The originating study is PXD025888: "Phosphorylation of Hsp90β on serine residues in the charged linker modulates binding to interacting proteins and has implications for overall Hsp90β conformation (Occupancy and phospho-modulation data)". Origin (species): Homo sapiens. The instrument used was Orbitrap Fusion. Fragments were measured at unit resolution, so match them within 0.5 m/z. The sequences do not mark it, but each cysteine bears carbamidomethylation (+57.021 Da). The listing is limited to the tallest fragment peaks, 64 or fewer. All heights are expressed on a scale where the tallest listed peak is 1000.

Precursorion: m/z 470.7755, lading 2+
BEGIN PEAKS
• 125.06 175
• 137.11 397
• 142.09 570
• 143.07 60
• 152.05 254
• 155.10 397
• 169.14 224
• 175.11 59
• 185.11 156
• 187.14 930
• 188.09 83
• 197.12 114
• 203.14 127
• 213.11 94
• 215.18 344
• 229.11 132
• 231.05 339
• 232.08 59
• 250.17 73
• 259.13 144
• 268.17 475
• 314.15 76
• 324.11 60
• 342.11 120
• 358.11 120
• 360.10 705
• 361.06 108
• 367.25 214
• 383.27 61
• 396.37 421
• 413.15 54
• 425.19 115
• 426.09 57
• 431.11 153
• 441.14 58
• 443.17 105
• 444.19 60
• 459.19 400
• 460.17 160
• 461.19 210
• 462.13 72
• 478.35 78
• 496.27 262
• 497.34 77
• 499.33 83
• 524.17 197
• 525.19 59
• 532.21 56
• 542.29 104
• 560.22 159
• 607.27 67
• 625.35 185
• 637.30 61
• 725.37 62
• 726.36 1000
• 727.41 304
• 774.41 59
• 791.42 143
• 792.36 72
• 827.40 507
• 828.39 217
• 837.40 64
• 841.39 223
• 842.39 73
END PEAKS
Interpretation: LTTEEVIK[Label:13C(6)15N(2)]
Probability correct: 0.99
Could also be: -
Elemental formula: C35[13C]6H73N7[15N]2O15 | Calculated mass: 939.5368 Da | Precursor error: -0.4 ppm | Share of listed intensity explained: 45% | Order not shown by the fragments: none
Annotation: 155.10 y(1), 268.17 y(2), 367.25 y(3), 496.27 y(4), 625.35 y(5), 726.36 y(6), 827.40 y(7), 215.18 b(2), 137.11 y(1)-H2O, 250.17 y(2)-H2O, 478.35 y(4)-H2O, 607.27 y(5)-H2O, 197.12 b(2)-H2O, 187.14 a(2), 497.34 y(4) M+1, 727.41 y(6) M+1, 828.39 y(7) M+1